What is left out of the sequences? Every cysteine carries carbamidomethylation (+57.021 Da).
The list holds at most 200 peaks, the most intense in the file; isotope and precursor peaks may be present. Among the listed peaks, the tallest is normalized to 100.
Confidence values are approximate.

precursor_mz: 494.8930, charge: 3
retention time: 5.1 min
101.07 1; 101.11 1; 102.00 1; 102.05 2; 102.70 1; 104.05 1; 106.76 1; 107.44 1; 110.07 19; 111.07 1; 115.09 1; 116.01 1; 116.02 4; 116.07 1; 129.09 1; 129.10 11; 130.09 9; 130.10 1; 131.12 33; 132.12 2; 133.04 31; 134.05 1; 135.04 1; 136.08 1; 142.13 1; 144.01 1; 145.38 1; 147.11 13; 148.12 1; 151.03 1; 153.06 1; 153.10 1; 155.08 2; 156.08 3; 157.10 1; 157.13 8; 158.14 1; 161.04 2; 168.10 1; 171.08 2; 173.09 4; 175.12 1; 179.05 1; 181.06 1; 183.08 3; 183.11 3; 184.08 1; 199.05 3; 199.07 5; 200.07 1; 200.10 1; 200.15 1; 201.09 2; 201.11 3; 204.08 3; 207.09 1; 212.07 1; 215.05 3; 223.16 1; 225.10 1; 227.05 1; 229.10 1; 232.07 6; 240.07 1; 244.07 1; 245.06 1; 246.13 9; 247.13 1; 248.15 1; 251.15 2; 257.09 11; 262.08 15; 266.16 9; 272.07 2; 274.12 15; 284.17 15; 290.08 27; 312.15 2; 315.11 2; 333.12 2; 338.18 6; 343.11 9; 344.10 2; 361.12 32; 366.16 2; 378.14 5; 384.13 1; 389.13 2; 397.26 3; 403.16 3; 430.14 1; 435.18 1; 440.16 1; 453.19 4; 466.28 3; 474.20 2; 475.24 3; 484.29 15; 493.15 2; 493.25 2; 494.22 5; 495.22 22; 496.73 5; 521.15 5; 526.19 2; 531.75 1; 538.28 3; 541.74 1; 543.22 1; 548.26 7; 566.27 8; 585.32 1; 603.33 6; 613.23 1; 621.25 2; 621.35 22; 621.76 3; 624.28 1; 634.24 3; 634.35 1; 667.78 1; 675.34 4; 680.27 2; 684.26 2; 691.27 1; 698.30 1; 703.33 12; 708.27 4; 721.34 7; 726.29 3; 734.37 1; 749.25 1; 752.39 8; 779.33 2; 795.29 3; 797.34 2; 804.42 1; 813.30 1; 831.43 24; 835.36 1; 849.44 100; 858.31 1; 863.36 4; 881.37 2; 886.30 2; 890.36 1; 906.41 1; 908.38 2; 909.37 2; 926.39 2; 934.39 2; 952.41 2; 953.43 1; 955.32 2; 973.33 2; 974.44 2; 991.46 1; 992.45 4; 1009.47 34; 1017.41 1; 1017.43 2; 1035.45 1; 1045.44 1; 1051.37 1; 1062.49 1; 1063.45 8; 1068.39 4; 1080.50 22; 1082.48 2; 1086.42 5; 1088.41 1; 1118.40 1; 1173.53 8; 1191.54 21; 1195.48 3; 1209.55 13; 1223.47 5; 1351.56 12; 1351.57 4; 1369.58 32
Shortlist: {"LCEACPMHSLHK": "near certain"}
Modified residues: only the fixed ones; Bond coverage: 11 of 11; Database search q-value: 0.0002; Precursor neutral mass: 1481.657 Da; Residues whose order the peaks leave open: none
Annotated peaks: 101.11 (immonium K), 102.05 (immonium E), 104.05 (immonium M), 110.07 (immonium H), 111.07 (immonium H isotope), 129.10 (y1-H2O+), 130.09 (y1-NH3+), 130.10 (y1-H2O+ isotope), 133.04 (immonium C(cam)), 134.05 (immonium C(cam) isotope), 147.11 (y1+), 148.12 (y1+ isotope), 173.09 (internal-EA-CO), 183.08 (internal-EA-H2O), 184.08 (internal-EA-H2O isotope), 201.09 (internal-EA), 201.11 (internal-PM-CO), 204.08 (internal-AC-CO), 207.09 (internal-HS-H2O), 223.16 (internal-LH-CO), 225.10 (internal-HS), 229.10 (internal-PM), 232.07 (internal-AC), 246.13 (a2+), 247.13 (a2+ isotope), 251.15 (internal-LH), 262.08 (internal-CE-CO), 266.16 (y2-H2O+), 272.07 (internal-CE-H2O), 274.12 (b2+), 284.17 (y2+), 290.08 (internal-CE), 338.18 (internal-HSL), 343.11 (internal-CEA-H2O), 361.12 (internal-CEA), 366.16 (internal-PMH), 389.13 (internal-CPM), 397.26 (y3+), 403.16 (b3+), 453.19 (internal-PMHS), 466.28 (y4-H2O+), 474.20 (b4+), 475.24 (internal-HSLH), 484.29 (y4+), 496.73 (y8-NH3++), 521.15 (internal-CEAC), 526.19 (internal-CPMH), 531.75 (y9-H2O++), 566.27 (internal-PMHSL), 603.33 (y5-H2O+), 621.35 (y5+), 634.24 (b5+), 703.33 (internal-PMHSLH), 734.37 (y6-H2O+), 752.39 (y6+), 831.43 (y7-H2O+), 849.44 (y7+), 991.46 (y8-H2O+), 1009.47 (y8+), 1062.49 (y9-H2O+), 1080.50 (y9+), 1086.42 (b9+), 1191.54 (y10-H2O+), 1209.55 (y10+), 1351.57 (y11-H2O+), 1369.58 (y11+)

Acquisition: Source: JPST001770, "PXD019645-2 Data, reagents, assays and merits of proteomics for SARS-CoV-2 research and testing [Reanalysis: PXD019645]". Protein cleavage by trypsin. Data acquired on Orbitrap Fusion Lumos.